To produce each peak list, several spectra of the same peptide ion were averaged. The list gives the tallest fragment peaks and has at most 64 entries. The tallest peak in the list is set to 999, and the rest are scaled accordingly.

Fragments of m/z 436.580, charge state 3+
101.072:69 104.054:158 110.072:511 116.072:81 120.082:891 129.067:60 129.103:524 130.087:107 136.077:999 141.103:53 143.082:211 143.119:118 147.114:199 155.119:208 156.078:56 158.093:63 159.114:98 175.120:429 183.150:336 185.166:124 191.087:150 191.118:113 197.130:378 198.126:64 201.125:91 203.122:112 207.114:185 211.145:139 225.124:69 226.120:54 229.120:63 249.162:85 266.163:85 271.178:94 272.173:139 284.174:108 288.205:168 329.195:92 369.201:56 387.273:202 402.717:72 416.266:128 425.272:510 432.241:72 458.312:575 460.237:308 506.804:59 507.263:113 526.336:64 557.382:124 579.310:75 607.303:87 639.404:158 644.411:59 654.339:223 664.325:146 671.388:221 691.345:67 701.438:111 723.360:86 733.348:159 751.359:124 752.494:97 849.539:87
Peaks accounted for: F immonium = 120.082, y4 = 458.312, y1 = 175.120, b4 = 460.237, y3 = 387.273, y2 = 288.205, b7-H2O = 733.348, M immonium = 104.054, b6 = 664.325, y5 = 557.382, b7 = 751.359, y7 = 701.438, y2-NH3 = 271.178, b3 = 329.195, b5 = 607.303, a7 = 723.360, a5 = 579.310, a4 = 432.241, y1-NH3 = 158.093, y6 = 644.411
Best candidate: RATMFGSVAVIR 0.99
Mods: none
Molecular formula: C57H98N18O15S
Calculated mass: 1306.7180 Da
Share of listed intensity explained: 35%
Source protein: Cyclic di-GMP-binding protein (bcsB, P37652)
Residues: 701-712
Protein's organism: Escherichia coli
Order taken from the database: R1-T3

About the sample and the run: Sampled organism(s): Escherichia coli. MS2 fragmentation method: HCD.